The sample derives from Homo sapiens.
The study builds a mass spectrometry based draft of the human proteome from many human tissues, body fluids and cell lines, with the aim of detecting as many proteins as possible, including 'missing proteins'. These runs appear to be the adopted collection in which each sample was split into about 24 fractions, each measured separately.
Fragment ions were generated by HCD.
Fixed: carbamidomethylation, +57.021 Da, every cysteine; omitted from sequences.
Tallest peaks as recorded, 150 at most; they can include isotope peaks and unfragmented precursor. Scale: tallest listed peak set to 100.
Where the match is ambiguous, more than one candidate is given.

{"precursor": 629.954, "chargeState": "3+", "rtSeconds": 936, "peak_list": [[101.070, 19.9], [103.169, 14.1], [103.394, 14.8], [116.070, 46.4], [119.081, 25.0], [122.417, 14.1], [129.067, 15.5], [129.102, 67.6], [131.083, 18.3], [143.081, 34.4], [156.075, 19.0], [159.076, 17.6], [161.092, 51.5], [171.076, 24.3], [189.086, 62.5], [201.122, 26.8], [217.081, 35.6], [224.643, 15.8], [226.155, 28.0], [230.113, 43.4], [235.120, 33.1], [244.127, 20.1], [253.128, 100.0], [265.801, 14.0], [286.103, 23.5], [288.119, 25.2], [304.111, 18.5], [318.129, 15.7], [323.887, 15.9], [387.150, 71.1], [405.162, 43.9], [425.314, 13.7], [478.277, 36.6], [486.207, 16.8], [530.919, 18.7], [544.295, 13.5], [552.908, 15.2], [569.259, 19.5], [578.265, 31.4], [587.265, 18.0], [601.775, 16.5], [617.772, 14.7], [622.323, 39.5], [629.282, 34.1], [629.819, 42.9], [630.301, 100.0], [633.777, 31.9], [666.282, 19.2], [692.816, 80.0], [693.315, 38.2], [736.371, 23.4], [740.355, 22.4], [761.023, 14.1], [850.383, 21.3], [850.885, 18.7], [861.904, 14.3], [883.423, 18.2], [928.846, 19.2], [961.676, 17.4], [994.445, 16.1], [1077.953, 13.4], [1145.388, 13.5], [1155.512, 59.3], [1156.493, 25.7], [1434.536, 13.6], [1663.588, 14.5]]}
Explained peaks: 253.13 y2, 692.82 y13++, 387.15 b4-H2O, 189.09 b2, 1155.51 y11, 161.09 a2, 405.16 b4, 230.11 TQ internal, 622.32 y6, 693.32 y13++ isotope, 478.28 y4, 217.08 TD internal, 235.12 y2-H2O, 633.78 y12-NH3++, 578.27 y11++, 226.16 PK internal, 201.12 TV internal, 171.08 b2-H2O, 286.10 b3-H2O, 736.37 y7, 850.38 y16++, 101.07 immonium Q, 569.26 y11-H2O++, 156.08 y1, 850.89 y16++ isotope, 304.11 b3, 883.42 y8, 587.27 b6-H2O, 994.45 y9-NH3, 318.13 TDT internal
Likeliest peptide: STDTVTQGSQM(ox)NGSPKPH
Confidence: firm, 99%
Bond coverage: 11 of 17 | Source protein: Sphingosine-1-phosphate lyase 1 (SGPL1, O95470) | Residues: 551-568 | Order not shown by the fragments: S1-T2, T6-Q7, G8-Q10, G13-S14, P15-K16